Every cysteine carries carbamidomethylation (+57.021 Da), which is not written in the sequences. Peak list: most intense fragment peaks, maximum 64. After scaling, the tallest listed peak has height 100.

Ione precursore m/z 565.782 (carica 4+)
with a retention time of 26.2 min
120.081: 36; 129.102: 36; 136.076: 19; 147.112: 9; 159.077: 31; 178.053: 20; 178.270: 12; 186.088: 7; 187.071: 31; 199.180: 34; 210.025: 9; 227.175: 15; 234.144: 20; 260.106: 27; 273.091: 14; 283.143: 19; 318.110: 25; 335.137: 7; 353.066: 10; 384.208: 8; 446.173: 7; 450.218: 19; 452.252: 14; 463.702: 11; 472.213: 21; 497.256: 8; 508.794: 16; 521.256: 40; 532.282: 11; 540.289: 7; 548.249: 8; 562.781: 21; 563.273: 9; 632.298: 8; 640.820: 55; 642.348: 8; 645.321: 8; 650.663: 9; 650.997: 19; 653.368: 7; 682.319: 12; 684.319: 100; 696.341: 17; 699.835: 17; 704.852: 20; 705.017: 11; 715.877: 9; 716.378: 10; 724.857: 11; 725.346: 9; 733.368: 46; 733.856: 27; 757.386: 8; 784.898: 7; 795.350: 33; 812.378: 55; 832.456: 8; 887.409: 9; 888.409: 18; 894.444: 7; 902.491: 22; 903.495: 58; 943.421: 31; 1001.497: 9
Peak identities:
| m/z | ion |
|---|---|
| 120.081 | imm(F) |
| 129.102 | y1-H2O |
| 136.076 | imm(Y) |
| 147.112 | y1 |
| 283.143 | a2 |
| 318.110 | internal EGM |
| 497.256 | y8 2+ |
| 562.781 | y9 2+ |
| 632.298 | y11-NH3 2+ |
| 640.820 | y11 2+ |
| 650.663 | y17 3+ |
| 650.997 | y17 3+ iso1 |
| 682.319 | b5 |
| 696.341 | y12-NH3 2+ |
| 704.852 | y12 2+ |
| 705.017 | y18 3+ |
| 724.857 | y13-NH3 2+ |
| 733.368 | y13 2+ |
| 757.386 | y6 |
| 894.444 | y7 |
Leading candidate: FYKENLGQGVMVHRHEGMK 0.99
Mods: none
Matched intensity: 32%
Source protein: Epoxide hydrolase 1 (Ephx1, Q9D379)
Residues: 373-391
Protein's organism: Mus musculus
Residues the ladder does not order: K3-N5, G9-V10, R14-M18

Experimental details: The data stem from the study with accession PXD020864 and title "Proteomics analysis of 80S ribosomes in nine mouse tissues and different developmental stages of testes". Taxon: Mus musculus. 80S monosomes isolated; proteins extracted in urea buffer, trypsin digested, desalted on tC18 Sep-Pak; nanoLC (Easy-nLC 1200, PepMap C18 trap and 25 cm analytical column) coupled to Orbitrap Fusion Lumos. Experimental condition: material: liver; time: adult; extract: 80S ribosome (monosome) proteins. The proteins underwent trypsin digestion. Instrument: Orbitrap Fusion Lumos (fragmentation by HCD).